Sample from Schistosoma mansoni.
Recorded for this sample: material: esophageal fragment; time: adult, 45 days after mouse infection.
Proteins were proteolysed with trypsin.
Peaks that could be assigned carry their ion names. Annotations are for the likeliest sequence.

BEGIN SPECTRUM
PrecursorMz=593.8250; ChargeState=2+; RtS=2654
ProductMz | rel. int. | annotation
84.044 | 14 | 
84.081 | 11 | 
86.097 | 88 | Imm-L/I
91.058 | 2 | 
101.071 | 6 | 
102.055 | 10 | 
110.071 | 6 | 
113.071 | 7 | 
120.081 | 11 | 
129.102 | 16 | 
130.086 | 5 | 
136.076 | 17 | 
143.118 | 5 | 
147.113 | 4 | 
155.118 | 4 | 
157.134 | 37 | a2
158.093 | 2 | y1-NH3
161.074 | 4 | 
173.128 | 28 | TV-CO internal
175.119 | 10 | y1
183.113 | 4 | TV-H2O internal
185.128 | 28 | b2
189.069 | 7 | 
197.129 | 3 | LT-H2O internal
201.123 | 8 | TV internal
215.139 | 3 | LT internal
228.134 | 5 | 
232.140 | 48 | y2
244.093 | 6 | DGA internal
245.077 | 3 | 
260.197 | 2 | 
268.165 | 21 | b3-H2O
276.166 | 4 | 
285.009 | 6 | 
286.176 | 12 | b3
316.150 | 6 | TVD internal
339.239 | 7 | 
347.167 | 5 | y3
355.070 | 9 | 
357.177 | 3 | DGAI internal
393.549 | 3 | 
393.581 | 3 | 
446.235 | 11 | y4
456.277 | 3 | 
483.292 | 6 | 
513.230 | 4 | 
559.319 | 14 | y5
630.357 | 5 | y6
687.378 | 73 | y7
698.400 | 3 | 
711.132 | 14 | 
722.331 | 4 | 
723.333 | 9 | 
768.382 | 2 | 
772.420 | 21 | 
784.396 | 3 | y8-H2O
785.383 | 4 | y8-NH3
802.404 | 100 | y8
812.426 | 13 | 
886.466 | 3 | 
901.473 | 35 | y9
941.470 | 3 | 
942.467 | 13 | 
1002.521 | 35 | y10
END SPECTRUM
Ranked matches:
- ALTVDGAIVDGR (prob. 99%)
Modifications: none | Chemical formula: C50H87N15O18 | Monoisotopic mass: 1185.6354 Da | Intensity explained: 69% | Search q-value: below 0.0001 | Protein match: Putative eukaryotic translation initiation factor 4h (G4VHL6) | Species: Schistosoma mansoni | Stretches of unproven order: A1-L2